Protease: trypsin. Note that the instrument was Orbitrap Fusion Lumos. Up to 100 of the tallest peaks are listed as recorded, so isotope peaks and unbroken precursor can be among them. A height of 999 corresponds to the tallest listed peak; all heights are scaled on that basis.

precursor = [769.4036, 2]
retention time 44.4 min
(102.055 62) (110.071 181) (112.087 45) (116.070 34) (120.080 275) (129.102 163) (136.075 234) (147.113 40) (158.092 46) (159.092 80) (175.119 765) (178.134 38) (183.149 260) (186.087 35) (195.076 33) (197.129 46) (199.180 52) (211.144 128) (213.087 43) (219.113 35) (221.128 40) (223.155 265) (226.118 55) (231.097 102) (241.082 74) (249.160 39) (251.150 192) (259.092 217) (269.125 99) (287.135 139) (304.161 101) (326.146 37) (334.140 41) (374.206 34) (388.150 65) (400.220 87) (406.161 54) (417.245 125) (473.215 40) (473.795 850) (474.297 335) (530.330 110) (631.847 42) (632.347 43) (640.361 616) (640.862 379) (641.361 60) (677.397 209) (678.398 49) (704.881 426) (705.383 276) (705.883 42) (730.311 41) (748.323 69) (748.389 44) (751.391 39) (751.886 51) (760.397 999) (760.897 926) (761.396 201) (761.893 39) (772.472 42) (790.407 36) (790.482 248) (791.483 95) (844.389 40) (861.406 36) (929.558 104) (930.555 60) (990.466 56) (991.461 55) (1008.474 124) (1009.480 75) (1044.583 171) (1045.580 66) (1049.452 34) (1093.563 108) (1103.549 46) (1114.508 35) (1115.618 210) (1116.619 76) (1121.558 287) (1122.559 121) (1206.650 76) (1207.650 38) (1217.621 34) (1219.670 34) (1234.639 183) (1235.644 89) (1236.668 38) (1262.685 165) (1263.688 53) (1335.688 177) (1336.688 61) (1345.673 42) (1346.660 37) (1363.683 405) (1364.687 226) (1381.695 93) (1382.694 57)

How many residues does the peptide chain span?
Residue count: 12.

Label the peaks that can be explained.
102.055 -> a1, 112.087 -> imm. R-NH3, 120.080 -> imm. F, 158.092 -> y1-NH3, 175.119 -> y1, 219.113 -> internal FA, 231.097 -> a2, 241.082 -> b2-H2O, 259.092 -> b2, 287.135 -> y2-NH3, 304.161 -> y2, 334.140 -> internal FAD, 388.150 -> b3-H2O, 400.220 -> y3-NH3, 406.161 -> b3, 417.245 -> y3, 473.795 -> y7++, 474.297 -> y7++ isotope, 530.330 -> y4, 631.847 -> y10-NH3++, 632.347 -> y10-NH3++ isotope, 640.361 -> y10++, 640.862 -> y10++ isotope, 641.361 -> y10++ 2nd isotope, 677.397 -> y5, 678.398 -> y5 isotope, 704.881 -> y11++, 705.383 -> y11++ isotope, 705.883 -> y11++ 2nd isotope, 730.311 -> b6-H2O, 748.323 -> b6, 760.397 -> precursor-H2O++, 760.897 -> precursor-H2O++ isotope, 761.396 -> precursor-H2O++ 2nd isotope, 761.893 -> precursor-H2O++ 3rd isotope, 772.472 -> y6-H2O, 790.482 -> y6, 791.483 -> y6 isotope, 844.389 -> b7-NH3, 861.406 -> b7, 929.558 -> y7-NH3, 930.555 -> y7-NH3 isotope, 990.466 -> b8-H2O, 991.461 -> b8-H2O isotope, 1008.474 -> b8, 1009.480 -> b8 isotope, 1044.583 -> y8-NH3, 1045.580 -> y8-NH3 isotope, 1093.563 -> a9, 1103.549 -> b9-H2O, 1115.618 -> y9-NH3, 1116.619 -> y9-NH3 isotope, 1121.558 -> b9, 1122.559 -> b9 isotope, 1206.650 -> a10, 1207.650 -> a10 isotope, 1217.621 -> b10-NH3, 1234.639 -> b10, 1235.644 -> b10 isotope, 1262.685 -> y10-NH3, 1263.688 -> y10-NH3 isotope, 1335.688 -> a11, 1336.688 -> a11 isotope, 1345.673 -> b11-H2O, 1346.660 -> b11-NH3, 1363.683 -> b11, 1364.687 -> b11 isotope

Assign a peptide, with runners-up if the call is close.
EEFADRLFIIER
Certainty: secure, 99%

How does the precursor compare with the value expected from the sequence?
The theoretical m/z is 769.4041, which gives an error of -0.6 ppm.

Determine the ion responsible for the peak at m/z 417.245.
The signal at m/z 417.245 corresponds to y3, namely the last 3 residues (IER), charge 1+.

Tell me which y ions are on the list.
y1, y2, y3, y4, y5, y6, y7, y10 and y11.

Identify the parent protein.
Polyprenol monophosphomannose synthase (CLI71_10995, A0A246EX85), residues 55 to 66; number of other genes with the same peptide: 3.